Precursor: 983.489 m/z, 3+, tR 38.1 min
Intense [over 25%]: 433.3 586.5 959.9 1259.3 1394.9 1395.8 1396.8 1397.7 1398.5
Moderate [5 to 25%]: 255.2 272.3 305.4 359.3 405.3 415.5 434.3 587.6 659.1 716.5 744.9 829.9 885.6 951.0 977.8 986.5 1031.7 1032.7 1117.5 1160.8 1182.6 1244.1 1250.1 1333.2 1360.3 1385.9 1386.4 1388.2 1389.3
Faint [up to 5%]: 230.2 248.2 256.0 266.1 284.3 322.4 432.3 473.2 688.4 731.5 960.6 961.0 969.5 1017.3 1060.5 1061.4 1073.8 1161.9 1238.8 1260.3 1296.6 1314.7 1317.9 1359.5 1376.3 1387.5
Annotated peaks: 272.3 = y2+, 359.3 = y3+, 473.2 = y4+, 586.5 = y5+, 885.6 = y8+, 986.5 = y9+, 1073.8 = y10+, 1160.8 = y11+, 659.1 = y12++, 744.9 = y14++, 959.9 = y19++, 1017.3 = y20++, 1060.5 = y21++, 1117.5 = y22++, 433.3 = b1+, 415.5 = b5++, 1031.7 = b7+, 1032.7 = b18++, 1238.8 = b22++, 255.2 = y2-NH3+, 969.5 = y9-NH3+, 1314.7 = b11-NH3+, 405.3 = a1+, 977.8 = precursor-H2O+++, 434.3 = b1+ isotope, 587.6 = y5+ isotope, 1161.9 = y11+ isotope
Peptide candidates:
1) (+304.21)-QPSVISDASAAEGDRSSTPSDINSPR | 99%
PTMs: a TMTpro tag on the N-terminus
Formula: C114[13C]7H199N35[15N]2O48
Theoretical neutral mass: 2947.4444 Da
Matched intensity: 42%
Cleavages seen: 15 of 25
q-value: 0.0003
From protein: Kazrin (Kazn, Q69ZS8)
Measured neutral mass: 2947.445 Da

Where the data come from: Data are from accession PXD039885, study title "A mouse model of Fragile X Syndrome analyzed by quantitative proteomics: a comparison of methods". Sample source (organism): Mus musculus. Sample conditions: material: cerebellum; tmt mix: wild type and Fmr1 knockout. For digestion, trypsin was used. Recorded with HCD fragmentation (instrument: Orbitrap Eclipse). Fragment masses are of low resolution, good to about 0.5 m/z.